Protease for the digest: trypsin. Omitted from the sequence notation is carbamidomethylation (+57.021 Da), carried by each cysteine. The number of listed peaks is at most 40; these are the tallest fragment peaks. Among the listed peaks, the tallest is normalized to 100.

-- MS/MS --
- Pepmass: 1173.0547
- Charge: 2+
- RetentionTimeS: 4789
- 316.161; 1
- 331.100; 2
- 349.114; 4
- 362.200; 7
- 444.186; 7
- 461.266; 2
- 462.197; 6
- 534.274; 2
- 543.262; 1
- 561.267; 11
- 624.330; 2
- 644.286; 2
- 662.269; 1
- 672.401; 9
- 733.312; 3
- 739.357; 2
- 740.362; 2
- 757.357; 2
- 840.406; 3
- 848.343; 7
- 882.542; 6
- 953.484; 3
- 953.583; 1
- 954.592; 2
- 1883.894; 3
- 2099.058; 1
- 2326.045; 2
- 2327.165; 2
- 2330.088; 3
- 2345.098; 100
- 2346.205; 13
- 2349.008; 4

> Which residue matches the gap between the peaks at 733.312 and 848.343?
Between the peaks lies a gap of 115.031, matching aspartate (D), for which the residue mass is 115.027.

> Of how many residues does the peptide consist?
Residues: 22.

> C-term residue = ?
K = lysine.

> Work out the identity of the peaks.
mz,ion
362.200,y4+
461.266,y5+ +V
624.330,y6+ +Y
739.357,y7+ +D
840.406,y8+ +T
953.484,y9+ +I
1883.894,y18+
349.114,b3+ +SCT
462.197,b4+ +I
561.267,b5+ +V
733.312,b7+ +GD
848.343,b8+ +D
740.362,y14-H2O++
331.100,b3-H2O+
444.186,b4-H2O+
543.262,b5-H2O+
316.161,internal PFA

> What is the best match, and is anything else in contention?
SCTIVGDDPFAQTITDYVSAGK [firm, 99%]